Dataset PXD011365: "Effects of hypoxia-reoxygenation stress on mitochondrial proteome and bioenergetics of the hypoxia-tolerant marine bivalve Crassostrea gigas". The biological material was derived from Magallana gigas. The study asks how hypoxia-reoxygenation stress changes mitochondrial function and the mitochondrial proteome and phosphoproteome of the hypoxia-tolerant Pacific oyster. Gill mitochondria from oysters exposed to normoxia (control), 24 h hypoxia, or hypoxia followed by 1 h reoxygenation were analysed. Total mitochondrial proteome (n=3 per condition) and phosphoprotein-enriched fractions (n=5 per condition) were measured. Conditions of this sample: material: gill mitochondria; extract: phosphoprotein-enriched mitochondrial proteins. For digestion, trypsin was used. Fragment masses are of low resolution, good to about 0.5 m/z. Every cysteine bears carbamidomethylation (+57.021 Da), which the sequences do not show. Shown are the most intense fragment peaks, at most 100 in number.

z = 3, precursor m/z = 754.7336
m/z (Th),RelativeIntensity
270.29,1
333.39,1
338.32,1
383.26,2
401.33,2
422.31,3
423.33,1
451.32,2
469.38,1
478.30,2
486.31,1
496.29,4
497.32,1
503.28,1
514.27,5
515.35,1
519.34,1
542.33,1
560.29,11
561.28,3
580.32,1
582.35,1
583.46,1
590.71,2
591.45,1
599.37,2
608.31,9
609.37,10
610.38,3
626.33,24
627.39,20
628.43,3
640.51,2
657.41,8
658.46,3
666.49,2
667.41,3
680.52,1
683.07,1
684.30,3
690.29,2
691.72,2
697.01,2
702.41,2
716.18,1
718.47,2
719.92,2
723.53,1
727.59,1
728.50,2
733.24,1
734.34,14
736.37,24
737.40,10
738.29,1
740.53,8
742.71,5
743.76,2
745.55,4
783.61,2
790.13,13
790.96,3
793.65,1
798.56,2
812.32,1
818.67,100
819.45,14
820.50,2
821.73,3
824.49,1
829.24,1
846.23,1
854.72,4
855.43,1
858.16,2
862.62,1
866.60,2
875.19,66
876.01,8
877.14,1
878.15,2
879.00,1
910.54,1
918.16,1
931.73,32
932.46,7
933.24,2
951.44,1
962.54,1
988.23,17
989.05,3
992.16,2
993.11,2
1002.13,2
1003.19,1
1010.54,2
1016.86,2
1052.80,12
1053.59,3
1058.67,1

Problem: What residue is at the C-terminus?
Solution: Residue: lysine (K).

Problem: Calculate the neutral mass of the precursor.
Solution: Mass (neutral) 2261.179 Da, computed as (m/z − 1.00728) × 3.

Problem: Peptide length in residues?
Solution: Its length is 21 residues.

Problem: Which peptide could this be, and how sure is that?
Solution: GTELLLGVDALGLNVYDKEDK (prob. 0.99)

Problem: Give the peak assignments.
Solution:
818.67 → y15(2+)
875.19 → y16(2+)
931.73 → y17(2+)
988.23 → y18(2+)
790.13 → y14(2+)
1052.80 → y19(2+)
609.37 → b6-H2O
740.53 → y13(2+)
514.27 → b5
496.29 → b5-H2O
610.38 → b6-H2O+i
684.30 → b7
401.33 → b4
590.71 → y10(2+)
515.35 → b5+i
497.32 → b5-H2O+i

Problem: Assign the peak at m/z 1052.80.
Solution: m/z 1052.80 = y19(2+); the last 19 residues (ELLLGVDALGLNVYDKEDK), charge 2+.

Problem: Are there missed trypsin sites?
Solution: 1 missed: after K18.

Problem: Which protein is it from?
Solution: Radixin (CGI_10017309, K1PUJ1), residues 230 to 250; number of other genes with the same peptide: 4.

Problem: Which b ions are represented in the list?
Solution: b4, b5 and b7.